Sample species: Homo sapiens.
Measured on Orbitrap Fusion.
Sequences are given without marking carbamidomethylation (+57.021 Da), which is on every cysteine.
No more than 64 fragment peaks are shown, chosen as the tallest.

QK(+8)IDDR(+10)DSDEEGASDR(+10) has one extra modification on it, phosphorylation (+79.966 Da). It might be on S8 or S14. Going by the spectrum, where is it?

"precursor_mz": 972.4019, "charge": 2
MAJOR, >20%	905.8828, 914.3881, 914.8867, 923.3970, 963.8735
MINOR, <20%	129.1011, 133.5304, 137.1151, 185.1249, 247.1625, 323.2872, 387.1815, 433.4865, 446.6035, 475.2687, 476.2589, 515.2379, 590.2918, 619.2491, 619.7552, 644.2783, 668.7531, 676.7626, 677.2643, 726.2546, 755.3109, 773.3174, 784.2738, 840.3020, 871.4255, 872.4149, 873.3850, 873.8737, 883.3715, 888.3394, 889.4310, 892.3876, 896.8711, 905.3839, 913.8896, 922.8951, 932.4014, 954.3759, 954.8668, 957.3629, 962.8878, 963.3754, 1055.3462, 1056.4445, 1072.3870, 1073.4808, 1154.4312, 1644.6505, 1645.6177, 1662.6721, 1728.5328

S8 is the modified position, so the peptide reads QK(+8)IDDR(+10)DS(ph)DEEGASDR(+10). It is S8, and not S14, that fits y5 at 515.2379, y7 at 773.3174 and b8 at 1056.4445.

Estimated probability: 99%
Peak identities: 185.1249 is y1 | 247.1625 is b2-H2O | 387.1815 is y3 | 475.2687 is b4-H2O | 476.2589 is b4-NH3 | 515.2379 is y5 | 590.2918 is b5-H2O | 619.7552 is y11-H3PO4^2+ | 644.2783 is y6 | 668.7531 is y11^2+ | 677.2643 is y12-H3PO4^2+ | 726.2546 is y12^2+ | 755.3109 is y7-H2O | 773.3174 is y7 | 840.3020 is y14^2+ | 871.4255 is b7-H2O | 872.4149 is b7-NH3 | 888.3394 is y8 | 889.4310 is b7 | 923.3970 is prec-H3PO4^2+ | 957.3629 is y9-H3PO4 | 963.3754 is prec-H2O^2+ | 963.8735 is prec-NH3^2+ | 1055.3462 is y9 | 1056.4445 is b8 | 1072.3870 is y10-H3PO4 | 1073.4808 is b9-H3PO4 | 1154.4312 is b9-NH3 | 1644.6505 is b14